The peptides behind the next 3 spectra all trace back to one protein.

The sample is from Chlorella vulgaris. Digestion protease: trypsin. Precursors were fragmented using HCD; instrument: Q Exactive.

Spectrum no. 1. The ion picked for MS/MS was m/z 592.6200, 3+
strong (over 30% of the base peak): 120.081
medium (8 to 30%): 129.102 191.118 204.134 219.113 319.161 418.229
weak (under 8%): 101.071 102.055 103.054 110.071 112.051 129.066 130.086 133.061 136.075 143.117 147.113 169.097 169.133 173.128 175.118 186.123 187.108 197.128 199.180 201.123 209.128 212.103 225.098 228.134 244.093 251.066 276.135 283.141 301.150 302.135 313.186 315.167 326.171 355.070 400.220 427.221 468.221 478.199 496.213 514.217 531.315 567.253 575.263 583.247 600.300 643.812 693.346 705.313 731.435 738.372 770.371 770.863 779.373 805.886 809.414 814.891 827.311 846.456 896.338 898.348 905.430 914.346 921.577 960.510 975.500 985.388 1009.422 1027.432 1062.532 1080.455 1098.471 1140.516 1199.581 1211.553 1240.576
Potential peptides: {"FAGDVSHSEDSLIVN[+0.9840]GK": "99%"}
Assignments: 101.071 int(AG-28), 102.055 E immonium, 110.071 H immonium, 120.081 F immonium, 129.066 int(AG), 129.102 y1-18, 130.086 y1-17, 147.113 y1, 173.128 int(SL-28), 186.123 y2-18, 187.108 y2-17, 191.118 a2, 201.123 int(SL), 204.134 y2, 219.113 b2, 225.098 int(SH), 244.093 int(AGD), 276.135 b3, 301.150 y3-18, 302.135 y3-17, 319.161 y3, 400.220 y4-18, 418.229 y4, 531.315 y5, 600.300 y11^2+, 643.812 y12^2+, 693.346 y13^2+, 731.435 y7, 770.371 y15-18^2+, 770.863 y15-17^2+, 779.373 y15^2+, 805.886 y16-18^2+, 814.891 y16^2+, 846.456 y8, 975.500 y9, 1062.532 y10, 1199.581 y11

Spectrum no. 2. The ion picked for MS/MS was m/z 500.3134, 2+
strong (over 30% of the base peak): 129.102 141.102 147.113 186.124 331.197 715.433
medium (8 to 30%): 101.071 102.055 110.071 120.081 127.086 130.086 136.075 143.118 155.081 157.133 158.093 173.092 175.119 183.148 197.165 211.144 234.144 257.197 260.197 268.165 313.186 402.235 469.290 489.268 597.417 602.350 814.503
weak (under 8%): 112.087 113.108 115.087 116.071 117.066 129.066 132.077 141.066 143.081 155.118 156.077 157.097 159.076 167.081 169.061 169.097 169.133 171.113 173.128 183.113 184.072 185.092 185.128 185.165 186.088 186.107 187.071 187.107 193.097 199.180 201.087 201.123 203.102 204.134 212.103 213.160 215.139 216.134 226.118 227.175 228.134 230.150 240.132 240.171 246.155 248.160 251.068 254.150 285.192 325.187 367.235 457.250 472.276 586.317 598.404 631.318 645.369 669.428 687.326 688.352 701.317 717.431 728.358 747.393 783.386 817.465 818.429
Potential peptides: {"[+57.0215]-KVIISAPSK": "85%"}
Assignments: 129.102 y1-18, 130.086 y1-17, 147.113 y1, 186.124 b1, 216.134 y2-18, 234.144 y2, 257.197 a2, 268.165 b2-17, 285.192 b2, 313.186 y3-18, 331.197 y3, 402.235 y4, 489.268 y5, 602.350 y6, 669.428 b6, 715.433 y7, 814.503 y8

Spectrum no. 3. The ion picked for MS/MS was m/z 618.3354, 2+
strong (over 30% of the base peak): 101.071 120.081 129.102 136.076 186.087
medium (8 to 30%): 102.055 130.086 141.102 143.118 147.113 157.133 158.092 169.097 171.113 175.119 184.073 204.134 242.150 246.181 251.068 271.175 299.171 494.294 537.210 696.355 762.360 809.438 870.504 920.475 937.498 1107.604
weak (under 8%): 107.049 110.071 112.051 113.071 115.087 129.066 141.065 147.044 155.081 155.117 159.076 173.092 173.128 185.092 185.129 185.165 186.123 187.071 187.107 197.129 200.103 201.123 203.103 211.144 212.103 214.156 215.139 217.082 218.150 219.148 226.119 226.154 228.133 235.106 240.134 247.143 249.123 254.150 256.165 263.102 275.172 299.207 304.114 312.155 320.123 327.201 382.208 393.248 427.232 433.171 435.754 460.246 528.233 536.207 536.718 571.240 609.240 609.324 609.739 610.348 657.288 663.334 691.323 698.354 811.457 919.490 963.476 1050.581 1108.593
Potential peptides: {"[+57.0215]-AGIQLSDTFVK": "90%"}
Assignments: 101.071 a1, 120.081 F immonium, 129.066 b1, 129.102 y1-18, 130.086 y1-17, 143.118 int(GI-28), 147.113 y1, 158.092 a2, 171.113 int(GI), 173.128 int(LS-28), 186.087 b2, 201.123 int(LS), 214.156 int(IQ-28), 217.082 int(DT), 219.148 int(FV-28), 242.150 int(IQ), 246.181 y2, 247.143 int(FV), 249.123 int(TF), 271.175 a3, 299.171 b3, 304.114 int(SDT), 393.248 y3, 427.232 b4, 460.246 y8-18^2+, 494.294 y4, 609.324 y5, 696.355 y6, 809.438 y7, 919.490 y8-18, 920.475 y8-17, 937.498 y8, 1050.581 y9, 1107.604 y10

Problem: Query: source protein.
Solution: Glyceraldehyde-3-phosphate dehydrogenase (D9Q98_008926, A0A9D4YTN3).

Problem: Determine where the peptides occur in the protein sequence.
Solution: FAGDVSHSEDSLIVNGK (56-72), KVIISAPSK (118-126), AGIQLSDTFVK (301-311).

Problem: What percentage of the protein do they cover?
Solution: 37 of its 337 residues (11%).